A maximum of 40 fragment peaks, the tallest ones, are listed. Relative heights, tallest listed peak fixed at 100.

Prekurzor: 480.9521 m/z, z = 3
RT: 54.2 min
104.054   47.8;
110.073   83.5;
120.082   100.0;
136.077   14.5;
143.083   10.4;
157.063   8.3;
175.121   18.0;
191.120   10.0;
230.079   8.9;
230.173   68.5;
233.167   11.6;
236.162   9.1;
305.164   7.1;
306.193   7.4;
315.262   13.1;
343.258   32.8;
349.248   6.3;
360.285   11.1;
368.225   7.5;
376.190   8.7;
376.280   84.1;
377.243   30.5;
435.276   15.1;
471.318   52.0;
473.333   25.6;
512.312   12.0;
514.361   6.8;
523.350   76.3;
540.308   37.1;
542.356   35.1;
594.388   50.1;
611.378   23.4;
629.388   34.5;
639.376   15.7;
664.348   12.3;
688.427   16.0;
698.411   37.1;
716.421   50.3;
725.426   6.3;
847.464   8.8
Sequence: (+229.16)-IQASSMAFK(+229.16)
Conf.: 0.99
Also possible: nothing close
Modified residues: a TMT 6/10/11-plex tag on the N-terminus and a TMT 6/10/11-plex tag on K9
Monoisotopic mass: 1439.8212 Da
Mass error: +9.2 ppm
Share of listed intensity explained: 67%
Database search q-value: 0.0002
Neutral mass: 1439.834 Da
Identified fragments: 104.054 (Imm-M) | 120.082 (Imm-F) | 230.173 (intact tag) | 315.262 (a1) | 343.258 (b1) | 376.280 (y1) | 471.318 (b2) | 514.361 (a3) | 523.350 (y2) | 542.356 (b3) | 594.388 (y3) | 611.378 (b4-H2O) | 629.388 (b4) | 688.427 (a5) | 698.411 (b5-H2O) | 716.421 (b5) | 725.426 (y4) | 847.464 (b6)

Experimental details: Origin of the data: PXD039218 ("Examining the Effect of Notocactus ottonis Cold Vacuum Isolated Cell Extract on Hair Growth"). Sample conditions: organism: Mus musculus; material: skin; treatment: vehicle (propylene glycol, ethanol, water); time: 1 week; fraction: 4. The sample was digested using trypsin. Spectra were recorded on Q Exactive using HCD fragmentation.